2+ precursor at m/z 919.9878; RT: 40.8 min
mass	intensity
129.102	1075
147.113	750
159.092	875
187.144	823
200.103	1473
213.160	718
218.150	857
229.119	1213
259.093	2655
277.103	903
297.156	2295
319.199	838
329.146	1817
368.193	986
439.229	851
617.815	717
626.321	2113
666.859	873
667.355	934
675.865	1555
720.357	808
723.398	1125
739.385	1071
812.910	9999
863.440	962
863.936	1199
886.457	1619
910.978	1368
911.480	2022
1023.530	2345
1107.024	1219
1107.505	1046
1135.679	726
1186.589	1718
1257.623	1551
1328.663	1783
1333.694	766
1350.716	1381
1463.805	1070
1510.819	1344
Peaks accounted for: W immonium (159.09); b2 (200.10); y2-H2O (259.09); y2 (277.10); b3 (329.15); b11-NH3++ (617.82); b11++ (626.32); b12-H2O++ (666.86); b12-NH3++ (667.36); b12++ (675.87); b7 (723.40); prec-H2O++ (910.98); prec-NH3++ (911.48); b12-NH3 (1333.69); b12 (1350.72); b13 (1463.81); y13 (1510.82)
Top candidate: QAEPLLARGEWVLVEE, 90%
Formula: C83H131N21O26
Monoisotopic mass: 1837.9574 Da
Precursor mass error: +2.0 ppm
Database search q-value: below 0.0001
Protein match: Protein translocase subunit SecA (secA, F0RFD6)
Position in protein: 1105-1120
Further peaks fit a co-eluting peptide: LTPAQAAYHFISGYTAK/2 at m/z 919.98, with y1 (147.11); y2 (218.15); y3 (319.20); y9 (1023.53); y10 (1186.59); y11 (1257.62); y12 (1328.66)

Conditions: The study covers Cellulophaga lytica and Pseudosulfitobacter pseudonitzschiae. The study examines how coculture on agar affects the proteomes of the marine bacteria Pseudosulfitobacter pseudonitzschiae SW and Cellulophaga lytica PlyA2, which interact through microbial hitchhiking. Monocultures of each strain and cocultures were grown on rich marine agar, with four biological replicate plates per condition, and analysed by label-free shotgun proteomics. Sample details: material: cells from agar colonies; medium: RMAR agar (1.2% agar). enzyme=trypsin. Instrument = Orbitrap Exploris 480; fragmentation = HCD.